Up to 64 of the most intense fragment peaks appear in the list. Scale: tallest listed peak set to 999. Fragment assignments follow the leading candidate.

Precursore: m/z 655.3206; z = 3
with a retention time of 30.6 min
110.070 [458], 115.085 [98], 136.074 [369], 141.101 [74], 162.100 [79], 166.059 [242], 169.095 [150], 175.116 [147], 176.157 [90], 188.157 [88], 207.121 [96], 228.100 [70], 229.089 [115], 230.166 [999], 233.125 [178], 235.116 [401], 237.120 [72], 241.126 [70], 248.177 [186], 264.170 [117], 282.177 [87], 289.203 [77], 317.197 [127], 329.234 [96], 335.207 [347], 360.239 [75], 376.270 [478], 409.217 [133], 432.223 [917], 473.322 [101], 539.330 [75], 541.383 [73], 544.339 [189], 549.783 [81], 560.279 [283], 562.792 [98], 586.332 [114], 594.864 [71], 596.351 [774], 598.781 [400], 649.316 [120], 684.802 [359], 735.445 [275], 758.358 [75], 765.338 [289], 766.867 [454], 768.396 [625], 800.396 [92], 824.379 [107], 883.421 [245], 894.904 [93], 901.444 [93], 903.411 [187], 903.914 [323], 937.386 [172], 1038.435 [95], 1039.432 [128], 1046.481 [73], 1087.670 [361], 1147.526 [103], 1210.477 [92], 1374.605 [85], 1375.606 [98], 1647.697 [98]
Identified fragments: 376.27 y1; 539.33 y2; 596.35 y3; 768.40 y5; 883.42 y6; 1046.48 y7; 1147.53 y8; 766.87 y11^2; 824.38 y12^2; 317.20 b1; 432.22 b2; 560.28 b3; 409.22 b5^2; 598.78 b8^2; 684.80 b10^2; 758.36 y11-17^2; 800.40 b5-17; 901.44 b6-17; 289.20 a1; 649.32 precursor-18^3; 136.07 immonium Y; 230.17 cleaved tag
Proposed peptide: (tmt)-SN(deam)QTRTYDGDGYK(tmt)
Match confidence: 99%
Next best: none
PTMs: a TMT 6/10/11-plex tag on the N-terminus, deamidation on N2 and a TMT 6/10/11-plex tag on K13; Explained intensity: 52%; Cleavages seen: 10 of 12; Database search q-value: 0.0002; Protein: Diphosphoinositol polyphosphate phosphohydrolase 1 (Nudt3, Q9JI46); Order taken from the database: T4-R5, G9-D10

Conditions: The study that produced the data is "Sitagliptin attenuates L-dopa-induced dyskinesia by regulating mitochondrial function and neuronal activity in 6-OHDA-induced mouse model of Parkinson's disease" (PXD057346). The sample was taken from Mus musculus. Sample details: run type: fraction series; material: striatum; mixed conditions: vehicle + L-dopa and sitagliptin + L-dopa; fraction: fraction 01. Cleavage enzyme: trypsin. Note that the data were acquired on Orbitrap Exploris 240 with HCD fragmentation.